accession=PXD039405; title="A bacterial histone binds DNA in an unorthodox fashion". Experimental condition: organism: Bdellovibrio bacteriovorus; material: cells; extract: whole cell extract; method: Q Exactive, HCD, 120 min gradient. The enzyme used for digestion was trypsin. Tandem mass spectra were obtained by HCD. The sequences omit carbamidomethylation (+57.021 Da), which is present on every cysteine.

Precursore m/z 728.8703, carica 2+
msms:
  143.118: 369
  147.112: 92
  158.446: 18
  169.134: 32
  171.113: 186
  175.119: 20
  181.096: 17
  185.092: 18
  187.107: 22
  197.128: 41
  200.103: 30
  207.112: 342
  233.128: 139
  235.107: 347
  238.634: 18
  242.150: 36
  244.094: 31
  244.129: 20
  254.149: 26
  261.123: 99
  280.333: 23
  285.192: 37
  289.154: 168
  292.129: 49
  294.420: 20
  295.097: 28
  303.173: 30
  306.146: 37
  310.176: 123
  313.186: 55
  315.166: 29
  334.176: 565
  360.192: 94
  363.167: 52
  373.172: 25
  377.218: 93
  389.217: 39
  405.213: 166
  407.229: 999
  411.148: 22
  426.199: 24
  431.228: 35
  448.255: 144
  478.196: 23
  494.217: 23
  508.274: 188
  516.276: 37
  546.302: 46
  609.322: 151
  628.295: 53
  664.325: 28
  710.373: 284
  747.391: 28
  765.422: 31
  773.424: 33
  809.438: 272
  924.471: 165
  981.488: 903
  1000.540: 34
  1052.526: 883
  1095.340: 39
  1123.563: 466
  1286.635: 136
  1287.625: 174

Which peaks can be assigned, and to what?
147.112 -> y1, 310.176 -> y2, 407.229 -> y3, 508.274 -> y4, 609.322 -> y5, 710.373 -> y6, 809.438 -> y7, 924.471 -> y8, 981.488 -> y9, 1052.526 -> y10, 1123.563 -> y11, 1286.635 -> y12, 171.113 -> b2, 334.176 -> b3, 405.213 -> b4, 389.217 -> y3-H2O, 143.118 -> a2, 377.218 -> a4, 200.103 -> internal AAG, 207.112 -> internal YA-CO, 233.128 -> internal PY-CO, 235.107 -> internal YA, 244.094 -> internal AGD, 261.123 -> internal PY, 306.146 -> internal YAA, 363.167 -> internal YAAG, 373.172 -> internal GDVT

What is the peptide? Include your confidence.
GIYAAGDVTTTPYK (almost certain)

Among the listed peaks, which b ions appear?
b2, b3 and b4.

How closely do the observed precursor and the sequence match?
The m/z calculates to 728.8696, so the error is +1.0 ppm.